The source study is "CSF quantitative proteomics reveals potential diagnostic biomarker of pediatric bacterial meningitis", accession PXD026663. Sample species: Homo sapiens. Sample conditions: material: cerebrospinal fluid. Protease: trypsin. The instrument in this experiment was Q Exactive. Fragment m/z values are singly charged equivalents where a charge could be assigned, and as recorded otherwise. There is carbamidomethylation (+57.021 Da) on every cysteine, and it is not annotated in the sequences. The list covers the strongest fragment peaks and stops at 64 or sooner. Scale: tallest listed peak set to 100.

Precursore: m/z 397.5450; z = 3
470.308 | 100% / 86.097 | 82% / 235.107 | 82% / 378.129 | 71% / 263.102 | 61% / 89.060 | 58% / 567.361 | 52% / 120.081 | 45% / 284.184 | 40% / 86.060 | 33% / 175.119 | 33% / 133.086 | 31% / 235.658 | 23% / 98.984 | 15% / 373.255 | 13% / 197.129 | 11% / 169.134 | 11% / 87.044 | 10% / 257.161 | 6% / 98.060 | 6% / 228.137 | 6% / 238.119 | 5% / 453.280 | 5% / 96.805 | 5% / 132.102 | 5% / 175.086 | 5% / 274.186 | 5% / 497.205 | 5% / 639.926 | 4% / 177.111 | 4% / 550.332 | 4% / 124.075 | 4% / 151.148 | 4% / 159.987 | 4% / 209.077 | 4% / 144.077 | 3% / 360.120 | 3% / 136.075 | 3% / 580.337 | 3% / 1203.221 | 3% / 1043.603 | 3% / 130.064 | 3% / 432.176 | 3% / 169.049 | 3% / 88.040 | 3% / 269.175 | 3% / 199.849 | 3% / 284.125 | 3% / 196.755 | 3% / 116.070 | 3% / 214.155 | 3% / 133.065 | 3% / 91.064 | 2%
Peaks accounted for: 175.119 [y1 +R]; 274.186 [y2 +V]; 373.255 [y3 +V]; 470.308 [y4 +P]; 235.658 [y4 2+]; 567.361 [y5 +P]; 284.184 [y5 2+]; 263.102 [b2 +DF]; 378.129 [b3 +D]; 257.161 [y2-NH3]; 453.280 [y4-NH3]; 550.332 [y5-NH3]; 360.120 [b3-H2O]; 88.040 [a1]; 235.107 [a2]; 169.134 [internal VP-CO]; 197.129 [internal VP]; 120.081 [Imm-F]
Ranking:
- DFDFVPPVVR: 99%
Modifications: none
Elemental formula: C57H83N13O15
Mass error: +0.0 ppm
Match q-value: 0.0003
Organism: Homo sapiens
Observed mass: 1189.613 Da
Stretches of unproven order: D1-F2, F4-V5